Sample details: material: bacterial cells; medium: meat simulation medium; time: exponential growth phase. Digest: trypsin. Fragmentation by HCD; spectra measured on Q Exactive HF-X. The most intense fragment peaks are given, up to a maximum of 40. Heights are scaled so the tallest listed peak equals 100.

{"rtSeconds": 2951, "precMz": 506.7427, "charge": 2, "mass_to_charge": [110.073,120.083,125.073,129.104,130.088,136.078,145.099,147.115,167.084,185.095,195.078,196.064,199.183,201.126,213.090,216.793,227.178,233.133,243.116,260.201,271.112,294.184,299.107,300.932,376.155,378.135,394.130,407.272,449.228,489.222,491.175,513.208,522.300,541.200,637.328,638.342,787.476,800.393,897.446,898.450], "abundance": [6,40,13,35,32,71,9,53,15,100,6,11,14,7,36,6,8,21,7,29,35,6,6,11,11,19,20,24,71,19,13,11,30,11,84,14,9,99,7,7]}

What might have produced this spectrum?
DPYDDFLK - very strong, 99%

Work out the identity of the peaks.
147.115 is y1; 260.201 is y2; 407.272 is y3; 522.300 is y4; 637.328 is y5; 800.393 is y6; 897.446 is y7; 449.228 is y7++; 213.090 is b2; 376.155 is b3; 129.104 is y1-H2O; 130.088 is y1-NH3; 195.078 is b2-H2O; 185.095 is a2; 378.135 is int(DDF); 394.130 is int(YDD); 541.200 is int(YDDF); 120.083 is F immonium; 136.078 is Y immonium; 898.450 is y7 iso1

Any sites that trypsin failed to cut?
No missed cleavages.

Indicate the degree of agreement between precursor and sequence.
Theoretical m/z = 506.7347, thus error = +15.7 ppm.

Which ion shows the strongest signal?
The peak at m/z 185.095 is a2: the first 2 residues (DP), charge 1+, minus CO.

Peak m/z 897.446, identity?
You are looking at y7 at m/z 897.446, which corresponds to the last 7 residues (PYDDFLK), charge 1+.